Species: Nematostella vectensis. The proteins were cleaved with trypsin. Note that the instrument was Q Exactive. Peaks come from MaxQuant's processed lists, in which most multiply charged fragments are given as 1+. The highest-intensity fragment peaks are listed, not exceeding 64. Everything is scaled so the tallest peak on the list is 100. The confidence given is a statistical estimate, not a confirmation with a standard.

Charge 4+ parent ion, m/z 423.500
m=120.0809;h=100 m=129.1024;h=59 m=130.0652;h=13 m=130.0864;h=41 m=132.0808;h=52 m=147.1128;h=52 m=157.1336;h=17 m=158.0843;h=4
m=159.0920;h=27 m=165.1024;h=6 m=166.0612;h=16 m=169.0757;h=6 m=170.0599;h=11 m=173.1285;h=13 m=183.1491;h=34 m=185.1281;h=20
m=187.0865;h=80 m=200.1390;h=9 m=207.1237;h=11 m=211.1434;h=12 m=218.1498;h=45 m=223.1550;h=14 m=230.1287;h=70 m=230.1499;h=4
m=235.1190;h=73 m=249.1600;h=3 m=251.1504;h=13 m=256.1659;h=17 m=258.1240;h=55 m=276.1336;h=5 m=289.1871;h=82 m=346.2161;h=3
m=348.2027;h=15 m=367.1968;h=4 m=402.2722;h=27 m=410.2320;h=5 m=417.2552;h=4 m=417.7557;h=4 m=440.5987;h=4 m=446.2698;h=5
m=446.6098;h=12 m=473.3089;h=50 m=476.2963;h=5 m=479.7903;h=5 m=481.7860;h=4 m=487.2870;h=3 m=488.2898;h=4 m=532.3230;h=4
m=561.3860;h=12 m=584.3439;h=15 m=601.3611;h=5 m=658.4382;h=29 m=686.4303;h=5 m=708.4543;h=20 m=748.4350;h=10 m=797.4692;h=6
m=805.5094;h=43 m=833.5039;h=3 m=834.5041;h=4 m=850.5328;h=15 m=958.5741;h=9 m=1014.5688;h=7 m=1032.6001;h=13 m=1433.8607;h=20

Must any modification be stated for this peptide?
The answer is no.

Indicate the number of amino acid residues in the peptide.
15 residues in total.

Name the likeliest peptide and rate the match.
{"AWPHIKPIFQAIAAK": "confident"}

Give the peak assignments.
120.08 → imm F
129.10 → y1-H2O+
130.09 → y1-NH3+
147.11 → y1+
157.13 → AI-CO internal
159.09 → imm W
183.15 → PI-CO internal
185.13 → AI internal
200.14 → y2-H2O+
207.12 → PH-CO internal
211.14 → PI internal
218.15 → y2+
223.16 → HI-CO internal
230.13 → a2+
235.12 → PH internal
251.15 → HI internal
256.17 → AIA internal
258.12 → b2+
276.13 → FQ internal
289.19 → y3+
348.20 → PHI internal
402.27 → y4+
446.27 → y12+++
473.31 → y5+
476.30 → PHIK internal
479.79 → y9++
584.34 → y6-NH3+
601.36 → y6+
686.43 → PHIKPI internal
748.44 → y7+
958.57 → y9+
1433.86 → y13+